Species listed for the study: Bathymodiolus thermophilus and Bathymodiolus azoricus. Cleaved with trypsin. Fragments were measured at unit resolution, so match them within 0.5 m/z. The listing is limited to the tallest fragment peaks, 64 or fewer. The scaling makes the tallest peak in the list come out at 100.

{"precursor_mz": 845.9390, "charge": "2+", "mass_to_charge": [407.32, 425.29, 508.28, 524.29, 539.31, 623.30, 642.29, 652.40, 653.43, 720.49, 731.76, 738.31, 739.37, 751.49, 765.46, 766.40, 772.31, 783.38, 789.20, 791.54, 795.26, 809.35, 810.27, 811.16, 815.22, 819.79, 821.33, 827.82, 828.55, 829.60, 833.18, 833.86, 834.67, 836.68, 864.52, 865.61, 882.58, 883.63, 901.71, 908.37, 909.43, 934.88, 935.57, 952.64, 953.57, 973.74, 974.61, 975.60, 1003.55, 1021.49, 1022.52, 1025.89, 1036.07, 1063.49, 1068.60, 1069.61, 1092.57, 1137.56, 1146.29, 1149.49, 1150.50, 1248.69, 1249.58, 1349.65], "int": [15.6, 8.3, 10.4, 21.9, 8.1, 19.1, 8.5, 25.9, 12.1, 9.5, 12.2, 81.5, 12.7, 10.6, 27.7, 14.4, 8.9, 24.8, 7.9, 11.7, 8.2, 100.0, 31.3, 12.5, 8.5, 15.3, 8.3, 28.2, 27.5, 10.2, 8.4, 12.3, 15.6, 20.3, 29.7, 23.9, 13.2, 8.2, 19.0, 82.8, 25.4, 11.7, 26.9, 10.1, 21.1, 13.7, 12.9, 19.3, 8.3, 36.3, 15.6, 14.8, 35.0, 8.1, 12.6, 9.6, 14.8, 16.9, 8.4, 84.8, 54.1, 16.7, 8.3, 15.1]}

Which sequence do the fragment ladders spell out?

Taking the precursor at m/z 845.9390 with its charge of 2+, we get a neutral mass of 1689.863 Da.

Reading from the C-terminal end, the y series starts at water plus a proton (19.018):
y? 407.32: +388.30 = a stretch of undetermined residues
y? 508.28: +100.96 = T
y? 623.30: +115.02 = D
y? 738.31: +115.01 = D
y? 809.35: +71.04 = A
y? 908.37: +99.02 = V
y? 1021.49: +113.12 = L/I
y? 1092.57: +71.08 = A
y? 1149.49: +56.92 = G
y? 1248.69: +99.20 = V
y? 1349.65: +100.96 = T
Step from the final y ion to the whole peptide (MH+): 341.22 = a stretch of undetermined residues

b ladder, read from the N-terminal end, beginning with a proton (1.007):
b? 783.38: +782.37 = a stretch of undetermined residues
b? 882.58: +99.20 = V
b? 953.57: +70.99 = A
b? 1068.60: +115.03 = D

That gives [gap 341.22]TVGALVADDT[gap 388.30]; these steps do not settle the rest. Read L as L or I.

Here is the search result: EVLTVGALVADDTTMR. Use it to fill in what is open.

- EVL: calculated 341.195, observed 341.22
- TMR: calculated 388.189, observed 388.30
Whole peptide: calculated 1689.861 Da, measured 1689.863.

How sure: confident, 99%
Labelled peaks: {"y7": 809.35, "y11": 1149.49, "y8": 908.37, "y6": 738.31, "y11 isotope": 1150.50, "y9": 1021.49, "y7 isotope": 810.27, "b9-H2O": 864.52, "b8-H2O": 765.46, "b10-H2O": 935.57, "b7-H2O": 652.40, "y8 isotope": 909.43, "b8": 783.38, "b5-H2O": 524.29, "b10": 953.57, "y5": 623.30, "y12": 1248.69, "y3": 407.32, "y9 isotope": 1022.52, "y13": 1349.65, "y10": 1092.57, "b8-H2O isotope": 766.40, "b9": 882.58, "y6 isotope": 739.37, "b11": 1068.60, "b7-H2O isotope": 653.43, "y4": 508.28, "b11 isotope": 1069.61, "a7": 642.29, "b4-H2O": 425.29, "y12 isotope": 1249.58, "b9 isotope": 883.63}